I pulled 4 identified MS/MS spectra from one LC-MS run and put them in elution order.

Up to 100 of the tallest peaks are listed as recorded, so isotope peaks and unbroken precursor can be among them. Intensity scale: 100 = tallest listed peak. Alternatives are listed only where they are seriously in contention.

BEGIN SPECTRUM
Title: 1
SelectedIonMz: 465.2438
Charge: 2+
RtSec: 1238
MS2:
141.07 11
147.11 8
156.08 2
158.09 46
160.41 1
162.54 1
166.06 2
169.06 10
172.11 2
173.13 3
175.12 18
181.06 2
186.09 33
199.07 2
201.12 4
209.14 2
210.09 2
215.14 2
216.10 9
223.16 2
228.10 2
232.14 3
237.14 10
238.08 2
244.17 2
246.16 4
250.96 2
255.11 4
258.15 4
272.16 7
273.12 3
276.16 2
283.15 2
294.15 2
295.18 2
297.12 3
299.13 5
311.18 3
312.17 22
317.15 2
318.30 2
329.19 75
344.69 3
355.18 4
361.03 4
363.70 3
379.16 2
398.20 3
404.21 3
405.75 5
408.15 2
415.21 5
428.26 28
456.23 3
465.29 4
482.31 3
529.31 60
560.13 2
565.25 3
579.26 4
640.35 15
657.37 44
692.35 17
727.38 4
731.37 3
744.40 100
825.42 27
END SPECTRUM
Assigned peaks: 175.12: y1 +R | 232.14: y2 +G | 329.19: y3 +P | 428.26: y4 +V | 529.31: y5 +T | 657.37: y6 +Q | 744.40: y7 +S | 186.09: b2 +NA | 273.12: b3 +S | 312.17: y3-NH3 | 640.35: y6-NH3 | 727.38: y7-NH3 | 363.70: y7-H2O++ | 169.06: b2-NH3 | 255.11: b3-H2O | 158.09: a2 | 173.13: int TV-CO | 201.12: int TV | 216.10: int SQ | 299.13: int SQT-H2O | 317.15: int SQT
Interpretation: NASQTVPGR
How sure: confident, 99%
Other candidates: none in contention
Calculated mass: 928.4726 Da | Stretches of unproven order: N1-A2

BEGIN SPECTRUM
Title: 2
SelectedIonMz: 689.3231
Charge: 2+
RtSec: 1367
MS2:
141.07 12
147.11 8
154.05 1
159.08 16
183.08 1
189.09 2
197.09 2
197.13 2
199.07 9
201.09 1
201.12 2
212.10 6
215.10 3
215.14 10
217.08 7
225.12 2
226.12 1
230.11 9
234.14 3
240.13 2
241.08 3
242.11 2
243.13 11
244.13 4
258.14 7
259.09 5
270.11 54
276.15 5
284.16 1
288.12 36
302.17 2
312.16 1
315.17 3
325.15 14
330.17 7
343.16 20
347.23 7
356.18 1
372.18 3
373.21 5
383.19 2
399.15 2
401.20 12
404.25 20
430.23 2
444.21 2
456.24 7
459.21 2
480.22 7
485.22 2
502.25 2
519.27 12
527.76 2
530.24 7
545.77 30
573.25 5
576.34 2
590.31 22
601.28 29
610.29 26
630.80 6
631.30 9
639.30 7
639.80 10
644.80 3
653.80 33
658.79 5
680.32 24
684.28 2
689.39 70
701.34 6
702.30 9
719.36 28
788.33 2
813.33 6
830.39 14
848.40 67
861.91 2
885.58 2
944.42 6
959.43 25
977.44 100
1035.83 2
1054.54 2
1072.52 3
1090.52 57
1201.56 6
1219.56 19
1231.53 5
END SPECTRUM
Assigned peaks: 147.11: y1 +K | 276.15: y2 +E | 404.25: y3 +K | 519.27: y4 +D | 590.31: y5 +A | 719.36: y6 +E | 848.40: y7 +E | 977.44: y8 +E | 1090.52: y9 +L | 545.77: y9++ | 1219.56: y10 +E | 610.29: y10++ | 653.80: y11++ +S | 159.08: b2 +AS | 288.12: b3 +E | 401.20: b4 +L | 530.24: b5 +E | 788.33: b7 +EE | 1231.53: b11 | 258.14: y2-H2O | 502.25: y4-NH3 | 701.34: y6-H2O | 830.39: y7-H2O | 959.43: y8-H2O | 480.22: y8-H2O++ | 1072.52: y9-H2O | 1201.56: y10-H2O | 601.28: y10-H2O++ | 644.80: y11-H2O++ | 141.07: b2-H2O | 270.11: b3-H2O | 383.19: b4-H2O | 373.21: a4 | 680.32: precursor-H2O++ | 183.08: int EA-H2O | 189.09: int SE-CO | 199.07: int SE-H2O | 201.09: int EA | 215.14: int EL-CO | 217.08: int SE | 225.12: int EL-H2O | 241.08: int EE-H2O | 243.13: int EL | 244.13: int DK | 259.09: int EE | 312.16: int SEL-H2O | 315.17: int ADK | 330.17: int SEL | 372.18: int ELE | 444.21: int EADK | 459.21: int SELE
Interpretation: ASELEEEADKEK
How sure: confident, 99%
Other candidates: none in contention
Calculated mass: 1376.6307 Da | Protein match: DEAD-box ATP-dependent RNA helicase 35 (RH35, Q9LU46) | Taxon: Arabidopsis thaliana | Stretches of unproven order: none

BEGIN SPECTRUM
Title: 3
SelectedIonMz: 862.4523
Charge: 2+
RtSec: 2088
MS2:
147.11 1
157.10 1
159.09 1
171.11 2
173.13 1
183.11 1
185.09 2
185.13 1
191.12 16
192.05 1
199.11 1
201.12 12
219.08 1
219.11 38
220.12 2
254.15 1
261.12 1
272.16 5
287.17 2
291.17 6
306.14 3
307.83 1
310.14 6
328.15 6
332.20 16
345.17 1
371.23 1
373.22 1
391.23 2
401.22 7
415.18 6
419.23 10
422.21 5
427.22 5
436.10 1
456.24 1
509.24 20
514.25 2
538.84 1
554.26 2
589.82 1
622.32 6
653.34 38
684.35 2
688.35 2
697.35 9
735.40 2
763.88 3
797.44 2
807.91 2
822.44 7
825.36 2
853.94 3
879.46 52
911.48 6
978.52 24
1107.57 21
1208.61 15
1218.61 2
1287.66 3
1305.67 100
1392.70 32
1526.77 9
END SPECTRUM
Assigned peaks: 147.11: y1 +K | 291.17: y3 +GS | 422.21: y4 +M | 509.24: y5 +S | 622.32: y6 +I | 735.40: y7 +L | 822.44: y8 +S | 879.46: y9 +G | 978.52: y10 +V | 1107.57: y11 +E | 1208.61: y12 +T | 1305.67: y13 +P | 653.34: y13++ | 1392.70: y14 +S | 219.11: b2 +FA | 332.20: b3 +L | 419.23: b4 +S | 1287.66: y13-H2O | 688.35: y14-NH3++ | 401.22: b4-H2O | 191.12: a2 | 391.23: a4 | 853.94: precursor-NH3++ | 157.10: int VG | 171.11: int PT-CO | 173.13: int LS-CO | 183.11: int LS-H2O | 185.09: int SP | 185.13: int AL | 199.11: int PT | 201.12: int LS | 254.15: int ALS-H2O | 272.16: int ALS | 310.14: int PTE-H2O | 328.15: int PTE | 415.18: int SPTE | 427.22: int PTEV
Interpretation: FALSPTEVGSLISMGSK
How sure: confident, 99%
Other candidates: none in contention
Calculated mass: 1722.8862 Da | Stretches of unproven order: F1-A2, G15-S16

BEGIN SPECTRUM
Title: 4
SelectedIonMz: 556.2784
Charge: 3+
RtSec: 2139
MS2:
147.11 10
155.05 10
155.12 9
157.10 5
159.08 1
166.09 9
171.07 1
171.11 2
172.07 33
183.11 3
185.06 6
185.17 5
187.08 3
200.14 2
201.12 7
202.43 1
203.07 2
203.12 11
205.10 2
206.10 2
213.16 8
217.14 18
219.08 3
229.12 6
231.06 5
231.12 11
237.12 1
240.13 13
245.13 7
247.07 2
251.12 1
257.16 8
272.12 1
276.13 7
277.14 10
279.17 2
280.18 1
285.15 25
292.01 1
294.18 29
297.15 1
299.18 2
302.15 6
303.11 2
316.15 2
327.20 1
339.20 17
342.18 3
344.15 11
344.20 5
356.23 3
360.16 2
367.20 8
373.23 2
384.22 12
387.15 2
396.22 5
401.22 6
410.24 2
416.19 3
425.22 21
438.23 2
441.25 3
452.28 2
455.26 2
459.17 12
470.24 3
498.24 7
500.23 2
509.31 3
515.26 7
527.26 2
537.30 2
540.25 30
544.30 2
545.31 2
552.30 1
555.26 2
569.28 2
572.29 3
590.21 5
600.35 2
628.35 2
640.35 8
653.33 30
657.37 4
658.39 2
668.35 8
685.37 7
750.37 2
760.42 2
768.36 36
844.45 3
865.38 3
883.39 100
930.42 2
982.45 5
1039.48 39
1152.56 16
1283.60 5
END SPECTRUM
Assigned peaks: 147.11: y1 +K | 294.18: y2 +F | 425.22: y3 +M | 540.25: y4 +D | 653.33: y5 +L | 768.36: y6 +D | 883.39: y7 +D | 982.45: y8 +V | 1039.48: y9 +G | 1152.56: y10 +L | 1283.60: y11 +M | 172.07: b2 +GN | 285.15: b3 +I | 384.22: b4 +V | 515.26: b5 +M | 628.35: b6 +L | 685.37: b7 +G | 865.38: y7-H2O | 155.05: b2-NH3 | 367.20: b4-NH3 | 498.24: b5-NH3 | 668.35: b7-NH3 | 257.16: a3 | 356.23: a4 | 600.35: a6 | 657.37: a7 | 157.10: int GV | 171.11: int LG | 185.17: int IV-CO | 201.12: int DL-CO | 203.07: int DD-CO | 203.12: int VM-CO | 213.16: int IV | 217.14: int ML-CO | 229.12: int DL | 231.06: int DD | 231.12: int VM | 245.13: int ML | 247.07: int DM | 272.12: int GVD | 302.15: int MLG | 327.20: int NIV | 344.20: int IVM | 360.16: int LDM | 387.15: int GVDD | 401.22: int VMLG | 459.17: int DDLD
Interpretation: GNIVMLGVDDLDMFK
How sure: confident, 99%
Other candidates: none in contention
Calculated mass: 1665.8106 Da | Stretches of unproven order: G1-N2

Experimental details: Organism of origin: Arabidopsis thaliana. GSrhino tag affinity purification on IgG magnetic beads from total protein extracts (some with DSP cross-linking or digitonin, or TAP), on-bead or in-solution Trypsin/Lys-C digestion, label-free LC-MS/MS on LTQ Orbitrap Velos or Q Exactive. Digestion enzyme: trypsin.